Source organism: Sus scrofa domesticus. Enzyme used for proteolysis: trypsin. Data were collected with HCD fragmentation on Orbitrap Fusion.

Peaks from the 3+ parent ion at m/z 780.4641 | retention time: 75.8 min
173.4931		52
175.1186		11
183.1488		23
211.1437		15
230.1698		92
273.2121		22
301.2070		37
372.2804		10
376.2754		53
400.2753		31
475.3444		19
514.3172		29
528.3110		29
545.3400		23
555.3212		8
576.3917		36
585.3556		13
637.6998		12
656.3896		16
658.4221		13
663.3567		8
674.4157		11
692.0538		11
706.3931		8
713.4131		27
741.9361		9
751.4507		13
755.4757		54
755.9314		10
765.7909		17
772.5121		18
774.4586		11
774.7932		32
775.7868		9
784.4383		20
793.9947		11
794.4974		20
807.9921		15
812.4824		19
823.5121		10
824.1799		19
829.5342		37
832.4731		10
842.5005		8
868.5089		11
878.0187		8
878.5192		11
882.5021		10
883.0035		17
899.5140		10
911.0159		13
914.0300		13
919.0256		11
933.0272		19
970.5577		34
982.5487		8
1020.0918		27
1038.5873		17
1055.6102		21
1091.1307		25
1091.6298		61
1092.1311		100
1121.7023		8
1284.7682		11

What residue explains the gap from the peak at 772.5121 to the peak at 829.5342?
That is a gap of 57.0221, so it matches glycine (G) (residue mass 57.0215).

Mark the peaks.
  230.17 whole tag
  273.21 a1
  301.21 b1
  372.28 a2
  376.28 y1
  400.28 b2
  475.34 y2
  514.32 b3
  528.31 b9²⁺
  576.39 y3
  585.36 b4
  656.39 b5
  706.39 b13²⁺
  713.41 b6
  755.93 b14²⁺
  772.51 y5
  774.46 precursor-H2O³⁺
  774.79 precursor-NH3³⁺
  784.44 b15²⁺
  812.48 b7
  829.53 y6
  842.50 y15²⁺
  878.02 y16²⁺
  878.52 y16²⁺ isotope
  882.50 b17²⁺
  883.00 b17²⁺ isotope
  899.51 b8
  933.03 b18²⁺
  970.56 y18²⁺
  1020.09 y19²⁺
  1038.59 b9-NH3
  1055.61 b9
  1284.77 y11

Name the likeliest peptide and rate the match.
{"[TMT6plex]-AVNAAGVSRPSATVGPVTVK[TMT6plex]": "very high, 99%"}

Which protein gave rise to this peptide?
Titin (A0A480SN35), residues 10868 to 10887; number of other genes with the same peptide: 19.

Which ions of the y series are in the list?
y1, y2, y3, y5, y6, y11, y15, y16, y18 and y19.